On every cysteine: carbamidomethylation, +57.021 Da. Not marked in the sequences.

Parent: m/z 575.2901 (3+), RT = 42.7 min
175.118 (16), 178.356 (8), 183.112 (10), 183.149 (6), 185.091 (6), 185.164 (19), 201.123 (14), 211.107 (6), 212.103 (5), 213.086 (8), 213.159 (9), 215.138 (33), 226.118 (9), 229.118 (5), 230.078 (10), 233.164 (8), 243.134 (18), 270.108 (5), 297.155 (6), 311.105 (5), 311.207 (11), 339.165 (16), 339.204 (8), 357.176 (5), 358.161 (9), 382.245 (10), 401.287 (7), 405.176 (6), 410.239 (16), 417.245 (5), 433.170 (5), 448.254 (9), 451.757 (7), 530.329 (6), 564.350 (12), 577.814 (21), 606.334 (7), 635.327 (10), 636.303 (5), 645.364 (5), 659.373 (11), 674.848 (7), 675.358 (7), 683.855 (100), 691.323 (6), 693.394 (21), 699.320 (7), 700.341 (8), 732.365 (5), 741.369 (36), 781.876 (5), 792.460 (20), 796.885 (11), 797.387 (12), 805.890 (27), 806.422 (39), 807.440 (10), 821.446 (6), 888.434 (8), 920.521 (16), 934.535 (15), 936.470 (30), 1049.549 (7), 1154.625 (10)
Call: IEDPDGYKFELLER 99%
Mods: none
Formula: C78H118N18O26
Mass error: +1.2 ppm
Backbone bonds with an ion: 10 of 13
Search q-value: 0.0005
Precursor neutral mass: 1722.848 Da
Termini: one end was not made by the enzyme
Residues whose order the peaks leave open: G6-Y7, K8-F9, L12-E13
Explained peaks: 175.118 (y1); 185.091 (internal-DP-28); 213.086 (internal-DP); 215.138 (a2); 243.134 (b2); 270.108 (internal-PDG); 358.161 (b3); 417.245 (y3); 433.170 (internal-PDGY); 530.329 (y4); 577.814 (y9^2+); 635.327 (y10^2+); 659.373 (y5); 674.848 (y11-18^2+); 683.855 (y11^2+); 732.365 (y12-18^2+); 741.369 (y12^2+); 796.885 (y13-18^2+); 797.387 (y13-18^2+ 13C); 805.890 (y13^2+); 934.535 (y7); 1154.625 (y9)

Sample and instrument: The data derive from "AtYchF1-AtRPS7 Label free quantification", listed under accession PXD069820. The sample originates from Arabidopsis thaliana. The sample was digested using trypsin. Spectra were acquired by HCD fragmentation; the instrument was Orbitrap Fusion Lumos.